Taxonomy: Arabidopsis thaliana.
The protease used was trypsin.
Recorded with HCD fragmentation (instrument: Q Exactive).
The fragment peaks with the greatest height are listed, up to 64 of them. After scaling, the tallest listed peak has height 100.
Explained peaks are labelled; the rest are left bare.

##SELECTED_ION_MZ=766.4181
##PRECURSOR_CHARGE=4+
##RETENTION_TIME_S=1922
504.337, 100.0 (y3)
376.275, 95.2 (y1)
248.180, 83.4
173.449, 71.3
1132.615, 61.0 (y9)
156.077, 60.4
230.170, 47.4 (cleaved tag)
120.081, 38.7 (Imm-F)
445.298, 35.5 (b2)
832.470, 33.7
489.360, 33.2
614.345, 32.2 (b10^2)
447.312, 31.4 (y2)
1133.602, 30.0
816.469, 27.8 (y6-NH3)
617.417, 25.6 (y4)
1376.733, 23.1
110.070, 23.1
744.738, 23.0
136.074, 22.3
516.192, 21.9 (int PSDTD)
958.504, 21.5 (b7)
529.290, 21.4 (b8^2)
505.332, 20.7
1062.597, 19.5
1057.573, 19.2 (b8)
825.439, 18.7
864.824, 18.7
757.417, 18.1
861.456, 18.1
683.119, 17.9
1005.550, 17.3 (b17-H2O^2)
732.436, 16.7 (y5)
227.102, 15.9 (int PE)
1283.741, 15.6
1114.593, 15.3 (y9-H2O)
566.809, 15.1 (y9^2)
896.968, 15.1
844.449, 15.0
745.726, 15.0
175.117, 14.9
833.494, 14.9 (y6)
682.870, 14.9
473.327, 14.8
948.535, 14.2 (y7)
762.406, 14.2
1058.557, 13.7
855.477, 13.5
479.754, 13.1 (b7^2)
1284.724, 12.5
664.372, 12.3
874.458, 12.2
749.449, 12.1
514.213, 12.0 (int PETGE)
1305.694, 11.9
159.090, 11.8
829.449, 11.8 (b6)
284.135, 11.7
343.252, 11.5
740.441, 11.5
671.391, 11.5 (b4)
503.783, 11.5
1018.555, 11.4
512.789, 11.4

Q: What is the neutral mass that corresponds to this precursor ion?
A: 3061.643 Da, calculated as (m/z − 1.00728) × 4.

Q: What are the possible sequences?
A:
  SK[TMT6plex]PETGEVIGVFESLQPSDTDLGAK[TMT6plex] (confidence 90%)

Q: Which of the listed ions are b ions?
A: b2, b4, b6, b7, b8 and b10.

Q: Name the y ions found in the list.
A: y1, y2, y3, y4, y5, y6, y7 and y9.